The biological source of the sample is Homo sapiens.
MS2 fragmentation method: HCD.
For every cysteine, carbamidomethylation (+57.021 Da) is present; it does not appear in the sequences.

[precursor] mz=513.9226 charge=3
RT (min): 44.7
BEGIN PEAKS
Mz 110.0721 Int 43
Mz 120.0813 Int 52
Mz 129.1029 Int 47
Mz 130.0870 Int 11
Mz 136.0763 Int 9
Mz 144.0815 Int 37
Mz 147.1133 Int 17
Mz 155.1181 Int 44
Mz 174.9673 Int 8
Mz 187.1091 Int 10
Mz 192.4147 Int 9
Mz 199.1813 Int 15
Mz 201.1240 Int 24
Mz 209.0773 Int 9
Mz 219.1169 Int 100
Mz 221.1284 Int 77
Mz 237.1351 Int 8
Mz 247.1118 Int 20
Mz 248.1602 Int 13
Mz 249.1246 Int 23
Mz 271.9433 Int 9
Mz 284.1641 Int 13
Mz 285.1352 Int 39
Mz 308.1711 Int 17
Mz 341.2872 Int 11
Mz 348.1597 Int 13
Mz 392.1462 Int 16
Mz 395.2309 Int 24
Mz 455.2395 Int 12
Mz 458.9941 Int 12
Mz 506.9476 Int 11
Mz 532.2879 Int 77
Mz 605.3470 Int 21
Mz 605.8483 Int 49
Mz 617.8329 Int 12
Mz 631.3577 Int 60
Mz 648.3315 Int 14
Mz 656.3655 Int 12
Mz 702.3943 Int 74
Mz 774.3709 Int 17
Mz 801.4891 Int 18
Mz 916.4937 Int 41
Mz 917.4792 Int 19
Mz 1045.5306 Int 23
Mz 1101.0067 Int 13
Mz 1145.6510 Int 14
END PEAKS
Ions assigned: 147.1133: y1, 248.1602: y2, 395.2309: y3, 532.2879: y4, 631.3577: y5, 702.3943: y6, 916.4937: y8, 1045.5306: y9, 247.1118: b2, 348.1597: b3, 129.1029: y1-H2O, 130.0870: y1-NH3, 774.3709: b7-CH4SO, 219.1169: a2, 201.1240: int. VT, 221.1284: int. TF-CO, 237.1351: int. VH, 249.1246: int. TF, 285.1352: int. HF, 308.1711: int. AVH, 392.1462: int. FED, 455.2395: int. AVHF, 110.0721: imm(H), 120.0813: imm(F)
First choice: M(+15.99)VTFEDVAVHFTK [99%]
Modified residues: oxidation on M1; Mass error: +1.3 ppm; Intensity explained: 70%; Backbone bonds with an ion: 10 of 12; Taxon: Homo sapiens; Neutral mass: 1538.746 Da